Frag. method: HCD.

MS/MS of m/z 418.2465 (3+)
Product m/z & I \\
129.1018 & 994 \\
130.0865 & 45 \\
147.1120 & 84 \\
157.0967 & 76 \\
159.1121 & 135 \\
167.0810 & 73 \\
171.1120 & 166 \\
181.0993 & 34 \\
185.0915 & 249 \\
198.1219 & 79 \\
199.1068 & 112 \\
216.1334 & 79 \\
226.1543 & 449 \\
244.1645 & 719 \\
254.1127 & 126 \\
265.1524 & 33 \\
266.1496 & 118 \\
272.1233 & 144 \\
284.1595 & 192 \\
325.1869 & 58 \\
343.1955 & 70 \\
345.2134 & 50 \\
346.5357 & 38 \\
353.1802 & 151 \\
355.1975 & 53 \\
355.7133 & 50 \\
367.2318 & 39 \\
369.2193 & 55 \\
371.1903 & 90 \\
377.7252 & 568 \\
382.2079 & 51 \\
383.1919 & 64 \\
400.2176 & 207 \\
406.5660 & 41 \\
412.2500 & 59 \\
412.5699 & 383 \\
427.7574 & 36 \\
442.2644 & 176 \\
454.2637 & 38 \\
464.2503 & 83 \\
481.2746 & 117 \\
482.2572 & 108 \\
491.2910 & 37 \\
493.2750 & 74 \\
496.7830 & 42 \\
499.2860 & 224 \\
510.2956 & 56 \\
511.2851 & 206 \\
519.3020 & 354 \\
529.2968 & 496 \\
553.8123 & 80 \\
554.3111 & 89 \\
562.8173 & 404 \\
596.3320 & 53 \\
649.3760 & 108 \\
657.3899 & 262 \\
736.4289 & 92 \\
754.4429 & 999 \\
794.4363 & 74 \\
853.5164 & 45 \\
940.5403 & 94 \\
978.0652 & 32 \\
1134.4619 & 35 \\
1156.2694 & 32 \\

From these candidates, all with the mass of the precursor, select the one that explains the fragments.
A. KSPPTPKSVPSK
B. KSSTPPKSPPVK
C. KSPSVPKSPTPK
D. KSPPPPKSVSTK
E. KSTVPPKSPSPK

Choose C, KSPSVPKSPTPK.

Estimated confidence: high, 99%
Assigned peaks: y_1 (147.1120), y_2 (244.1645), y_3 (345.2134), y_4 (442.2644), y_5 (529.2968), y_5^2 (265.1524), y_6 (657.3899), y_7 (754.4429), y_7^2 (377.7252), y_8 (853.5164), y_9 (940.5403), y_10^2 (519.3020), y_10^3 (346.5357), y_11^2 (562.8173), b_2 (216.1334), b_3^2 (157.0967), b_4 (400.2176), b_5 (499.2860), b_6 (596.3320), b_11^2 (553.8123), y_1-H2O (129.1018), y_1-NH3 (130.0865), y_2-H2O (226.1543), y_5-H2O (511.2851), y_7-H2O (736.4289), y_10-H2O^2 (510.2956), b_2-H2O (198.1219), b_2-NH3 (199.1068), b_4-H2O (382.2079), b_4-NH3 (383.1919), b_5-H2O (481.2746), b_5-NH3 (482.2572), b_8-NH3 (794.4363), precursor-NH3^3 (412.5699), int SP-H2O (167.0810), int SP (185.0915), int SPS-H2O (254.1127), int PSV-H2O (266.1496), int SPS (272.1233), int PSV (284.1595), int SPSV (371.1903), b_11^2 13C (554.3111)